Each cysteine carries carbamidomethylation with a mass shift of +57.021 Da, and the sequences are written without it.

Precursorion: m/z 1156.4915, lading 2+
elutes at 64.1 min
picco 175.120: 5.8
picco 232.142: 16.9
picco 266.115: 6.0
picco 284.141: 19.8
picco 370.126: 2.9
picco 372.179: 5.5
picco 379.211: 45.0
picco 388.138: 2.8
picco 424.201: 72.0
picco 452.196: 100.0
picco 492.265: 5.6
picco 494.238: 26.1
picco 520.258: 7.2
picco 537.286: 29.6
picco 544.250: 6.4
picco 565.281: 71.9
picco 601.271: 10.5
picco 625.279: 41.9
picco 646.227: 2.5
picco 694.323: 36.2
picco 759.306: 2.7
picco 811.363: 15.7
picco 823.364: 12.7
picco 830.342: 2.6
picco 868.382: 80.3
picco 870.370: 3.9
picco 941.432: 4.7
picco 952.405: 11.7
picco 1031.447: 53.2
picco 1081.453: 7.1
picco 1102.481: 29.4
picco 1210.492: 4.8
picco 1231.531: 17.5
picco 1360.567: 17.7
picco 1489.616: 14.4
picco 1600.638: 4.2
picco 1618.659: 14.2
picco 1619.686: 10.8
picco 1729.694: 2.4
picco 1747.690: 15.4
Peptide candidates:
#1 (pyro)-QGPWLEEEEEAYGWMDFGR	99%
Error: +6.8 ppm
Bond coverage: 16 of 18
Neutral mass: 2310.968 Da
Residues the ladder does not order: Q1-P3
Ion assignments: b4 452.196, y7 868.382, a4 424.201, b5 565.281, y8 1031.447, y3 379.211, y5 625.279, b6 694.323, a5 537.286, y9 1102.481, y4 494.238, int. PW 284.141, y11 1360.567, y10 1231.531, y2 232.142, y6 811.363, y14 1747.690, y12 1489.616, y13 1618.659, b7 823.364, b8 952.405, b9 1081.453, b3 266.115, y1 175.120, int. LEE 372.179, b10 1210.492, y13-H2O 1600.638, int. EEE-H2O 370.126, int. EEE 388.138, y14-H2O 1729.694

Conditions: In terms of species, the sample is from Homo sapiens. Proteolysis: trypsin. Frag. method: HCD.